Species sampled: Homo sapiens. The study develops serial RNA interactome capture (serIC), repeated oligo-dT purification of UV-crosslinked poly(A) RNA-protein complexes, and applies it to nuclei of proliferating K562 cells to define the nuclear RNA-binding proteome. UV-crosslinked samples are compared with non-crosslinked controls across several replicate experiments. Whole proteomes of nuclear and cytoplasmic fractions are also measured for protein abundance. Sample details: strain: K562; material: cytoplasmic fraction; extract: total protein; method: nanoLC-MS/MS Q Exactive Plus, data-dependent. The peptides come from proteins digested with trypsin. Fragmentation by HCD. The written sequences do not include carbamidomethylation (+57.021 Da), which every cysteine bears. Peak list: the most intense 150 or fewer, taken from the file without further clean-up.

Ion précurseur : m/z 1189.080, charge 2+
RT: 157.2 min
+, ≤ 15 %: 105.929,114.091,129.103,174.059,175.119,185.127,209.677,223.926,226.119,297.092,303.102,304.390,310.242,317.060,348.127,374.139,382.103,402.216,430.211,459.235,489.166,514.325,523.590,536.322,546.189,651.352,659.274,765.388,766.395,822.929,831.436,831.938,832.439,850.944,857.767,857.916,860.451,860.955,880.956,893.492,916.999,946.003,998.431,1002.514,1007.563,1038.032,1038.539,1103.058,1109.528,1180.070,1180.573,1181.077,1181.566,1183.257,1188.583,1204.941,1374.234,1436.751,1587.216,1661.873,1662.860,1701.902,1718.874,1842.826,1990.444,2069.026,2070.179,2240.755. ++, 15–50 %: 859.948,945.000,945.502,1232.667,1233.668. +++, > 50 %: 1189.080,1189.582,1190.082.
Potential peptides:
  [+43.0058]-MEANGLGPQGFPELKNDTFLR | secure
Modified residues: carbamylation on the N-terminus
Chemical formula: C104H161N29O33S
Theoretical neutral mass: 2376.1532 Da
Matched intensity: 79%
Backbone bonds with an ion: 12 of 20
Protein match: Uroporphyrinogen decarboxylase (UROD, P06132)
Position in protein: 1-21
Precursor neutral mass: 2376.145 Da
Residues the ladder does not order: M1-N4, P8-Q9, P12-L14, T18-L20
Identified fragments: y(1) = 175.119; internal PQ = 226.119; internal PQGF = 430.211; y(4) = 536.322; b(5) = 546.189; y(5) = 651.352; b(6) = 659.274; y(6) = 765.388; y(6) isotope = 766.395; y(14)-NH3^2+ = 822.929; y(14)^2+ = 831.436; y(14)^2+ isotope = 831.938; y(14)^2+ 2nd isotope = 832.439; y(15)-H2O^2+ = 850.944; y(15)^2+ = 859.948; y(15)^2+ isotope = 860.451; y(15)^2+ 2nd isotope = 860.955; y(7) = 893.492; y(17)^2+ = 945.000; y(17)^2+ isotope = 945.502; y(17)^2+ 2nd isotope = 946.003; b(10) = 998.431; precursor-H2O^2+ = 1180.070; precursor-NH3^2+ = 1180.573; precursor-NH3^2+ isotope = 1181.077; precursor^2+ = 1189.080; precursor^2+ isotope = 1189.582; precursor^2+ 2nd isotope = 1190.082; y(10) = 1232.667; y(10) isotope = 1233.668; y(12) = 1436.751; y(14) = 1661.873; y(15) = 1718.874